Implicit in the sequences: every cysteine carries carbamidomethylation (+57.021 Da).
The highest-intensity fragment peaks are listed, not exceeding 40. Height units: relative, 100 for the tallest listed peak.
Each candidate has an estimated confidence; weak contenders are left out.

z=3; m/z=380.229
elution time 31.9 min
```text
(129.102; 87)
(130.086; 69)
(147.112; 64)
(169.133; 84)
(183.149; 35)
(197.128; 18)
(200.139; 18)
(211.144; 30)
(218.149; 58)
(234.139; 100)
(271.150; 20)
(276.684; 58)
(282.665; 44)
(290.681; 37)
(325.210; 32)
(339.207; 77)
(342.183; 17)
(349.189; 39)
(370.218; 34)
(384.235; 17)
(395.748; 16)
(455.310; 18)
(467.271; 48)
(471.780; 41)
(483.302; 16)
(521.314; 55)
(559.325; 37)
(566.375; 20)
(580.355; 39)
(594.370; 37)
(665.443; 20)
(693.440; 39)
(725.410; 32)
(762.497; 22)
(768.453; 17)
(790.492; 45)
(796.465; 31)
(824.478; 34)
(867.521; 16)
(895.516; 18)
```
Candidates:
- PVNRIPIMAK	secure, 99%
Mods: none | Formula: C51H91N15O12S | Calculated mass: 1137.6692 Da | Intensity explained: 73% | Protein match: AT-rich interactive domain-containing protein 3A (ARID3A, Q99856) | Location: 258-267 | Organism: Homo sapiens | Observed mass: 1137.665 Da | Order taken from the database: N3-R4
Assigned peaks:
y(1)-H2O 129.102
y(1)-NH3 130.086
y(1) 147.112
a(2) 169.133
internal IP-CO 183.149
b(2) 197.128
y(2)-H2O 200.139
internal IP 211.144
y(2) 218.149
b(4)²⁺ 234.139
internal NR 271.150
b(5)²⁺ 290.681
b(6)²⁺ 339.207
internal PIM 342.183
y(3) 349.189
internal VNR 370.218
internal NRI 384.235
b(7)²⁺ 395.748
b(4) 467.271
y(8)²⁺ 471.780
internal VNRI 483.302
y(9)²⁺ 521.314
y(5) 559.325
b(5) 580.355
a(7) 762.497
b(7) 790.492

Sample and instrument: The sample material stems from Homo sapiens. Method used for fragmentation: HCD.